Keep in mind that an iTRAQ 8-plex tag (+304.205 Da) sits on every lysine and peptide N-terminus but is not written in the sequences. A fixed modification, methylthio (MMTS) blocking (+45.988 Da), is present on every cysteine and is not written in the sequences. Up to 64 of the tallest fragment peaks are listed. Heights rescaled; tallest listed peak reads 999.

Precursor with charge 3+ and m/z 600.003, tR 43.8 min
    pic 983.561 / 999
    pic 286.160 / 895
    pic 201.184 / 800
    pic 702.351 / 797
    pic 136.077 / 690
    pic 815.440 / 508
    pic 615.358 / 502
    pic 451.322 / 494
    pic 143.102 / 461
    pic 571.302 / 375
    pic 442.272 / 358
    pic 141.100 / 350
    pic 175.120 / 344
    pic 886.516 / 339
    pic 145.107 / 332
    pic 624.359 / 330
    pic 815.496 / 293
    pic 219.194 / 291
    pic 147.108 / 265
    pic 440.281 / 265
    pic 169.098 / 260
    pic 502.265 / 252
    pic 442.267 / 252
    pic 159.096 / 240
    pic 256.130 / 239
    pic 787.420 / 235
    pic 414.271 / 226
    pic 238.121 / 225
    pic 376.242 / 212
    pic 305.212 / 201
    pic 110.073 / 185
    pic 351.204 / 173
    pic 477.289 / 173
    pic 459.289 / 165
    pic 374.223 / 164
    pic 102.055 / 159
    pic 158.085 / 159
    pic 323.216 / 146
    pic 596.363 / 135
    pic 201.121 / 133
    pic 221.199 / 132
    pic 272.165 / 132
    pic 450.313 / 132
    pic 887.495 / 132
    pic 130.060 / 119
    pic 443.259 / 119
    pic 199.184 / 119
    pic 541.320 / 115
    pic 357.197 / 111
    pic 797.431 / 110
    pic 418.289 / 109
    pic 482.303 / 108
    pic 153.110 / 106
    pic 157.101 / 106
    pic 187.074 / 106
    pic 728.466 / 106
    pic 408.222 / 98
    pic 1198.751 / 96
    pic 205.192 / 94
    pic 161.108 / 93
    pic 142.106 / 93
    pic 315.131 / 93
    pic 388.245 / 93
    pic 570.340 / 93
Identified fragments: 175.120 y1 | 615.358 y5 | 886.516 y8 | 983.561 y9 | 442.272 b1 | 286.160 b2(2+) | 702.351 b3 | 815.440 b4 | 408.222 b4(2+) | 797.431 b4-H2O | 414.271 a1 | 256.130 int. PAS | 442.267 int. SLIQ | 102.055 imm. E | 110.073 imm. H | 305.212 whole tag
Best candidate: HEMLPASLIQAQR [0.99]
Modified residues: only the fixed ones; Calculated monoisotopic mass: 1796.9874 Da; Matched intensity: 38%; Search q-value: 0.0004; Order not fixed by the main ion series: A6-L8, I9-Q12

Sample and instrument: The sample was sourced from Homo sapiens. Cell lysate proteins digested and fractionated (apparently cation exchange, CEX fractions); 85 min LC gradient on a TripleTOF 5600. Protease for the digest: trypsin. Analysis was carried out on TripleTOF 5600.